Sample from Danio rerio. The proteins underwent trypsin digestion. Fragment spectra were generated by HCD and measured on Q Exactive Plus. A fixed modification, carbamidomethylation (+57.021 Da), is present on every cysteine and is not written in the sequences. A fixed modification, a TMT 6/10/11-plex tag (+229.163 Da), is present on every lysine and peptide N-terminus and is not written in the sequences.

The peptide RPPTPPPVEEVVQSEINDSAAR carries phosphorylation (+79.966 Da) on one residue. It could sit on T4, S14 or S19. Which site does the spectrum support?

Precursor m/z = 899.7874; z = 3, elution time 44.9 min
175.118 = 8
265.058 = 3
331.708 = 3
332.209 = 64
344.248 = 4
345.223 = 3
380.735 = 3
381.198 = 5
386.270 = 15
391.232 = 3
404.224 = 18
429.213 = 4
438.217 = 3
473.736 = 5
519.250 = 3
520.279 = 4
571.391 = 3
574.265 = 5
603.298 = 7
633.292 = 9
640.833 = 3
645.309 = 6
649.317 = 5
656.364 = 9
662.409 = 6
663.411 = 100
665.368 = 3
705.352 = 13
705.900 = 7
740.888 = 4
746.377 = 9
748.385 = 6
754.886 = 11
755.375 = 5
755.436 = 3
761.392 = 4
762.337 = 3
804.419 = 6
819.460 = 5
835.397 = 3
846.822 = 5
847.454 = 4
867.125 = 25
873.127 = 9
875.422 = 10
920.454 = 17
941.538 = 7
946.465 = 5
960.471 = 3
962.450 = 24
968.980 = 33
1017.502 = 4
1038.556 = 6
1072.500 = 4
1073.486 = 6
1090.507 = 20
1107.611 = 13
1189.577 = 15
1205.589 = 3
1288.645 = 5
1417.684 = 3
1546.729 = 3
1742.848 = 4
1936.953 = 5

The peptide is RPPT(ph)PPPVEEVVQSEINDSAAR; the site is T4. Supporting ion data: y9 at 962.450, y18^2 at 968.980 and y10 at 1090.507. Fit: T4, not S14. The observation of y9 at 962.450, y18^2 at 968.980 and y10 at 1090.507 is consistent with T4 and inconsistent with S19.

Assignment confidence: 99%
Assigned peaks: 663.411 is b4-H3PO4, 332.209 is b4-H3PO4^2, 968.980 is y18^2, 867.125 is prec-H3PO4^3, 962.450 is y9, 1090.507 is y10, 404.224 is y4, 920.454 is y17^2, 386.270 is b1, 1189.577 is y11, 705.352 is b10^2, 754.886 is b11^2, 875.422 is y8, 746.377 is y7, 633.292 is y6, 656.364 is b10-H3PO4^2, 175.118 is y1, 705.900 is b11-H3PO4^2, 804.419 is b12^2, 1073.486 is y10-NH3, 1288.645 is y12, 1936.953 is y18, 649.317 is internal PPPVEE, 381.198 is b4^2, 819.460 is b13-H3PO4^2, 761.392 is b4, 1742.848 is y16, 1072.500 is y10-H2O, 755.436 is b12-H3PO4^2, 1417.684 is y13, 1546.729 is y14, 519.250 is y5, 391.232 is internal PPPV, 960.471 is y18-NH3^2, 438.217 is y8^2, 640.833 is b9^2, 380.735 is b5-H3PO4^2